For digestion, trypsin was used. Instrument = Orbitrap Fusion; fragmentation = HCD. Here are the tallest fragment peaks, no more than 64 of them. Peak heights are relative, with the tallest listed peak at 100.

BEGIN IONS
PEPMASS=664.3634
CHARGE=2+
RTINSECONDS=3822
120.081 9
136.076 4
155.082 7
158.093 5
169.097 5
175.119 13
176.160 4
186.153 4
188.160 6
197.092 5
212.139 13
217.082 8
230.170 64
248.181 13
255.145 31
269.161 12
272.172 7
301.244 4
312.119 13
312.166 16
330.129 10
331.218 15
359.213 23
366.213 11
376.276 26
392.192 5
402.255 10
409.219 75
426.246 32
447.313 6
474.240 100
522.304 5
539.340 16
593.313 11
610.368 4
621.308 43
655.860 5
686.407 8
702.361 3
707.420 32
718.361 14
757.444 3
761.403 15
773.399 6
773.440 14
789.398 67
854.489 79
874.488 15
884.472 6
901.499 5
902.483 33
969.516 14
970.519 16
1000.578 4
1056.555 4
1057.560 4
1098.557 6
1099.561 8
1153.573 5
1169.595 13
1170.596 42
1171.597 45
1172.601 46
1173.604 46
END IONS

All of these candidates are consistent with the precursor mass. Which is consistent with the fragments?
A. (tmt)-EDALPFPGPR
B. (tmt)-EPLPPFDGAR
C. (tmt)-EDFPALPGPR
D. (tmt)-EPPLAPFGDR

Candidate C, (tmt)-EDFPALPGPR.

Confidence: secure, 99%
Fragment matches:
y1	175.119
y2	272.172
y4	426.246
y6	610.368
y7	707.420
y8	854.489
y9	969.516
b1	359.213
b2	474.240
b3	621.308
b4	718.361
b5	789.398
b6	902.483
b8	1056.555
y1-NH3	158.093
y2-NH3	255.145
y3-NH3	312.166
y4-NH3	409.219
y5-NH3	522.304
b6-H2O	884.472
a1	331.218
a3	593.313
a5	761.403
a6	874.488
int PG	155.082
int PA	169.097
immonium F	120.081
whole tag	230.170
y9+i	970.519
b8+i	1057.560